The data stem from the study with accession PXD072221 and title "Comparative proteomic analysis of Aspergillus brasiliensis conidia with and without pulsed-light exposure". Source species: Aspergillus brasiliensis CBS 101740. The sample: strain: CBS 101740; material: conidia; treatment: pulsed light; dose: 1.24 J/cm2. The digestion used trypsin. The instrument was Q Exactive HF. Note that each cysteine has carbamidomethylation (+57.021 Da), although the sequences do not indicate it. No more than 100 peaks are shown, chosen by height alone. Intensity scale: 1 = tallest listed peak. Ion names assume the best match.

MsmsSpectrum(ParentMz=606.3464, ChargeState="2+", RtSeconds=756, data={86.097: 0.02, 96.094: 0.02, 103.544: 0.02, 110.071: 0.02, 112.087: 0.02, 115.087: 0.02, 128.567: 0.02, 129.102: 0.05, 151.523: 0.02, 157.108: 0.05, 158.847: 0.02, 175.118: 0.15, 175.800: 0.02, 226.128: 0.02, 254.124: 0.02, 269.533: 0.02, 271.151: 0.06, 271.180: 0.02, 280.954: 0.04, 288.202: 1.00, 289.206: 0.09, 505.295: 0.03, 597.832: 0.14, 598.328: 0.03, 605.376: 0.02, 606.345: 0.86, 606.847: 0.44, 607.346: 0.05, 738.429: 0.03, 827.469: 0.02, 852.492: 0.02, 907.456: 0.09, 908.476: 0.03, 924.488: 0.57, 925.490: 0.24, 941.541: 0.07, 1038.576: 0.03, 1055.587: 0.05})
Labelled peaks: imm L/I 86.097; imm R-NH3 112.087; y1-H2O 157.108; y1 175.118; b2-NH3 254.124; b2 271.151; y2-NH3 271.180; y2 288.202; y2 isotope 289.206; precursor-NH3++ 597.832; precursor++ 606.345; precursor++ isotope 606.847; precursor++ 2nd isotope 607.346; b6 738.429; y7-NH3 827.469; b8-NH3 907.456; b8 924.488; b8 isotope 925.490; y8 941.541; y9 1055.587
Possible identities:
* RNPLKEADIR [0.99]
PTMs: none; Molecular formula: C51H90N18O16; Calculated monoisotopic mass: 1210.6782 Da; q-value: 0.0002